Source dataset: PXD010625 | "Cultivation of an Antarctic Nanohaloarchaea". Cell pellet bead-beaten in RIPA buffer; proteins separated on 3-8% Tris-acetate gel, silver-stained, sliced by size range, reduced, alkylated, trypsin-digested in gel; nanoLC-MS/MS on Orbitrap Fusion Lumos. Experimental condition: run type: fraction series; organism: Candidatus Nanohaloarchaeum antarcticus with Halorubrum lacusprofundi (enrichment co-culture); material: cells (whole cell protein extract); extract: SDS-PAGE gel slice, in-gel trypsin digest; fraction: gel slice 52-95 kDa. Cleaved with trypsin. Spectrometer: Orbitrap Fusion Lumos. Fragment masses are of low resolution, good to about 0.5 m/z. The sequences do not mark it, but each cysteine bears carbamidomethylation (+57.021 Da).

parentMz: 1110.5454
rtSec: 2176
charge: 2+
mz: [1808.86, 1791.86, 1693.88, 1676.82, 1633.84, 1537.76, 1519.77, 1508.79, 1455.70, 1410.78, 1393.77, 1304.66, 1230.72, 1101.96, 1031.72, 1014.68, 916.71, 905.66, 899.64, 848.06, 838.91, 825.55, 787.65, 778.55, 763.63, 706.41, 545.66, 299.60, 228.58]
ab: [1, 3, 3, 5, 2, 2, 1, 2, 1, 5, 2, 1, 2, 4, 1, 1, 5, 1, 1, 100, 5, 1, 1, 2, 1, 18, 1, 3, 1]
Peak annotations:
1676.82  y14-NH3
916.71  y7
1410.78  y11
1101.96  precursor-H2O++
1693.88  y14
299.60  b4
1791.86  y15-NH3
1031.72  y8
1304.66  b13
787.65  y6
Possible peptides:
* GGIAIDPADYSEDELERLTR 0.99
Modifications: none | Theoretical neutral mass: 2219.0706 Da | Precursor error: +2.5 ppm | Matched intensity: 17% | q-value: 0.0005 | Measured neutral mass: 2219.076 Da | Residues the ladder does not order: G1-A4, I5-D6, P7-D9, Y10-E12, L15-R20